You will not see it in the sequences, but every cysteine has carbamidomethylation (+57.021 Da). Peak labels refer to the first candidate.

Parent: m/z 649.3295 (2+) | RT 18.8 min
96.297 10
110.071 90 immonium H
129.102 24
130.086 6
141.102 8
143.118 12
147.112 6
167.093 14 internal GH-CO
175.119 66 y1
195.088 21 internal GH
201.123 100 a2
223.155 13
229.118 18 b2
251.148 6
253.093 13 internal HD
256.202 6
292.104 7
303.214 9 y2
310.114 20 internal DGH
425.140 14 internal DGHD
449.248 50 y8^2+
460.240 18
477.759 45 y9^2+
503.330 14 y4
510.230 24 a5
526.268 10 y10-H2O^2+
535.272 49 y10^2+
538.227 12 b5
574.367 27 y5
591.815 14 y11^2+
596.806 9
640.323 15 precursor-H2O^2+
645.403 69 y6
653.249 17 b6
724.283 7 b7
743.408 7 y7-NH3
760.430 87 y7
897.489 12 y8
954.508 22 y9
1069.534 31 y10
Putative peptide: DIDGHDAASIKR
ID confidence: confident
Mods: none; Calculated mass: 1296.6422 Da; Precursor error: +1.7 ppm; Protein match: Transketolase 1 (tktA, P27302); Taxon: Escherichia coli; Neutral mass: 1296.644 Da; Order not shown by the fragments: S9-I10

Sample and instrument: Sample source (organism): Escherichia coli. Proteolysis: trypsin. Spectra were recorded on Q Exactive using HCD fragmentation.